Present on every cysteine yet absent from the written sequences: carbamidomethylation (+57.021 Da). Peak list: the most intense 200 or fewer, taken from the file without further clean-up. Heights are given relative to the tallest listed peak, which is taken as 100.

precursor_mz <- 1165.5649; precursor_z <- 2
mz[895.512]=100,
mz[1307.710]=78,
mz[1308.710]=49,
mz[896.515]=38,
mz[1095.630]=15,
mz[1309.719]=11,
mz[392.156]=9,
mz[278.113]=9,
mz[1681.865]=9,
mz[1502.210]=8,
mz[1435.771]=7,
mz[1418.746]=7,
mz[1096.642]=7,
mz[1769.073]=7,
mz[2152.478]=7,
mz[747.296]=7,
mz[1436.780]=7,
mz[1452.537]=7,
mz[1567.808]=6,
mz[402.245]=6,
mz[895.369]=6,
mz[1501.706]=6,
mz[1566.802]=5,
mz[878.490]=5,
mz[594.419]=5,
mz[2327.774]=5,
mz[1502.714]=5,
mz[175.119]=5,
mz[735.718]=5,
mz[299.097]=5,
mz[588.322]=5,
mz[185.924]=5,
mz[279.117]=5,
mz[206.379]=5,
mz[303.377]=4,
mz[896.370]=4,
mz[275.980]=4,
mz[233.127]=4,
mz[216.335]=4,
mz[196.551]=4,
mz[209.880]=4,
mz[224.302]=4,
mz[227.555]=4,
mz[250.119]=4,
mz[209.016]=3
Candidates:
* AVDNSYNMQPDTVPPIWNLR - 0.90
Formula: C103H156N28O32S
Monoisotopic mass: 2329.1161 Da
Error: -0.4 ppm
Intensity explained: 75%
Backbone bonds with an ion: 8 of 19
Taxon: Sparus aurata
Order not shown by the fragments: A1-N7, P10-D11, T12-V13, P14-I16, N18-L19
Annotation:
895.512 y7
1307.710 y11
1308.710 y11 isotope
896.515 y7 isotope
1095.630 y9
1309.719 y11 2nd isotope
278.113 internal YN
1435.771 y12
1418.746 y12-NH3
1096.642 y9 isotope
747.296 b7-NH3
1436.780 y12 isotope
1567.808 y13 isotope
402.245 y3
895.369 b8
1566.802 y13
878.490 y7-NH3
175.119 y1
588.322 y4
896.370 b8 isotope
250.119 internal YN-CO

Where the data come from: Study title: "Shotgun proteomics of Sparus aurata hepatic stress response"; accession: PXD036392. The sample derives from Sparus aurata. Label-free shotgun proteomics of gilthead seabream liver to characterise the hepatic stress response. Three separate trials (overcrowding, repeated net handling with air exposure, and hypoxia) each compared a control group with a challenged group in triplicate tanks, with two fish sampled per tank. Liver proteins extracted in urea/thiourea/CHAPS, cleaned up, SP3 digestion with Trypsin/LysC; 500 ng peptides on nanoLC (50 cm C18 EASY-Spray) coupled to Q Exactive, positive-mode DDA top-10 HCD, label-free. Experimental condition: material: liver; trial: net handling; time: 45 days. The protease here was trypsin. Spectrometer: Q Exactive.